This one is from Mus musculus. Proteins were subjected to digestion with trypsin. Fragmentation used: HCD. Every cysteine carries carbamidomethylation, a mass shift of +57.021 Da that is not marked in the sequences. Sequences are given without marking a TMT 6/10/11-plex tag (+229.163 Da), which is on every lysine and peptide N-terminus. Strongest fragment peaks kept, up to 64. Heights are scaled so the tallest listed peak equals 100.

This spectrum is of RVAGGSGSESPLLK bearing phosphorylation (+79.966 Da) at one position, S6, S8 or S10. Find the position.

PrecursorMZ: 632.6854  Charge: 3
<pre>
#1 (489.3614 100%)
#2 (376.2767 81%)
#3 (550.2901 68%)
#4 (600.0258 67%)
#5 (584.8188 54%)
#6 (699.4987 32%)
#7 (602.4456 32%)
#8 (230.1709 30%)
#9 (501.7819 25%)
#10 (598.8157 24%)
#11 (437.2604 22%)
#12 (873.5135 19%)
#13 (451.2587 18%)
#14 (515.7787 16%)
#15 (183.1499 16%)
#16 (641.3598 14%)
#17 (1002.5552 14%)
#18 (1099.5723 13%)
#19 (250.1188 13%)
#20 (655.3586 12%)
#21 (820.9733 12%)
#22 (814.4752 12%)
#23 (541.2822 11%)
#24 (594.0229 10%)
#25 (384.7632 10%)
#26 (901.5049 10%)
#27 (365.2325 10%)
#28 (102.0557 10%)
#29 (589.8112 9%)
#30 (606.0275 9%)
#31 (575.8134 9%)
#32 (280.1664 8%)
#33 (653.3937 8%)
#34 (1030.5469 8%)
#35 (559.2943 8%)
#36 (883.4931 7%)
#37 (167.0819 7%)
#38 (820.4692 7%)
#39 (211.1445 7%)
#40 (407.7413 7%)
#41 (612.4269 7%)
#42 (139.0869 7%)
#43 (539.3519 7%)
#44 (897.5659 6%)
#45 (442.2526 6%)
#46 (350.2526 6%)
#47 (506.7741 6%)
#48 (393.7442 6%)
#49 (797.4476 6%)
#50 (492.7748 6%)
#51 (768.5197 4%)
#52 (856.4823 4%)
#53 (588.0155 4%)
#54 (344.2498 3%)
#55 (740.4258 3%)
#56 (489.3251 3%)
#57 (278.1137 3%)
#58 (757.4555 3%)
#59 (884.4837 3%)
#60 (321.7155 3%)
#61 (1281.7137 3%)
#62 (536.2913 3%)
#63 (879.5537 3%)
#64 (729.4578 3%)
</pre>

So it is S10: RVAGGSGSES[+79.9663]PLLK. What is seen for b8^2 at 451.2587, b9^2 at 515.7787 and b8 at 901.5049 fits S10 and does not fit S8. Localization to S10 is in line with b8^2 at 451.2587, b9^2 at 515.7787 and b7 at 814.4752; localization to S6 is not.

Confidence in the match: firm
Matched peaks:
| m/z | ion |
|---|---|
| 489.3614 | y2 |
| 376.2767 | y1 |
| 550.2901 | b10-H3PO4^2 |
| 600.0258 | prec-H3PO4^3 |
| 699.4987 | y4 |
| 602.4456 | y3 |
| 230.1709 | whole tag |
| 598.8157 | b11-H3PO4^2 |
| 873.5135 | a8 |
| 451.2587 | b8^2 |
| 515.7787 | b9^2 |
| 183.1499 | PL-CO internal |
| 1002.5552 | a9 |
| 1099.5723 | b10-H3PO4 |
| 655.3586 | b12-H3PO4^2 |
| 814.4752 | b7 |
| 384.7632 | y5-H3PO4^2 |
| 901.5049 | b8 |
| 102.0557 | immonium E |
| 653.3937 | b5-NH3 |
| 1030.5469 | b9 |
| 883.4931 | b8-H2O |
| 211.1445 | PL internal |
| 407.7413 | b7^2 |
| 539.3519 | b3-NH3 |
| 897.5659 | y6-H3PO4 |
| 442.2526 | b8-H2O^2 |
| 350.2526 | y4^2 |
| 506.7741 | b9-H2O^2 |
| 797.4476 | b7-NH3 |
| 768.5197 | y5-H3PO4 |
| 740.4258 | b6-NH3 |
| 757.4555 | b6 |
| 884.4837 | b8-NH3 |
| 729.4578 | a6 |